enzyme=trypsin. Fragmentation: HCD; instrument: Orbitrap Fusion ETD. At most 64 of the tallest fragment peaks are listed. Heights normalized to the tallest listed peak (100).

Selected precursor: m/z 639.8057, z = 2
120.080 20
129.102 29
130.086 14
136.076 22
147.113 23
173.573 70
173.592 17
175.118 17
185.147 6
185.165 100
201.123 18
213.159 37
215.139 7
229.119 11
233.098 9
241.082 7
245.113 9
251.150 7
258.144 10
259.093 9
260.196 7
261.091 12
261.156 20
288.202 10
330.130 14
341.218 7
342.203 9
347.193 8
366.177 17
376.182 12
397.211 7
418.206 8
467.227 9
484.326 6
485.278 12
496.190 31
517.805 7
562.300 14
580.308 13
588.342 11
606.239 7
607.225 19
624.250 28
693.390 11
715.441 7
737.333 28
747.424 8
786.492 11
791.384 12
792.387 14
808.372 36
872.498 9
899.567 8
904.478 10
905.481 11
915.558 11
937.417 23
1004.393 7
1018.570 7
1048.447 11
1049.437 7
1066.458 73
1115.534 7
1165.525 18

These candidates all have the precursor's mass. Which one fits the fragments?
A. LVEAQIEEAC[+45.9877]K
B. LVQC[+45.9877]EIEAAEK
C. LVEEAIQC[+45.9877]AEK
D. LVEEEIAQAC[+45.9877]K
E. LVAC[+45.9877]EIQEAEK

LVEEAIQC[+45.9877]AEK, listed as C. A count of matched b and y ions gives 7 for A, 6 for B, 11 for C, 7 for D and 5 for E.

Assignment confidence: very high, 99%
Marked peaks:
129.102,y1-18
130.086,y1-17
147.113,y1
185.165,a2
201.123,int. VE-28
213.159,b2
229.119,int. VE
241.082,int. EE-18
258.144,y2-18
259.093,int. EE
330.130,int. EEA
342.203,b3
347.193,y3
496.190,y4
606.239,y5-18
607.225,y5-17
624.250,y5
737.333,y6
808.372,y7
937.417,y8
1048.447,y9-18
1049.437,y9-17
1066.458,y9
1165.525,y10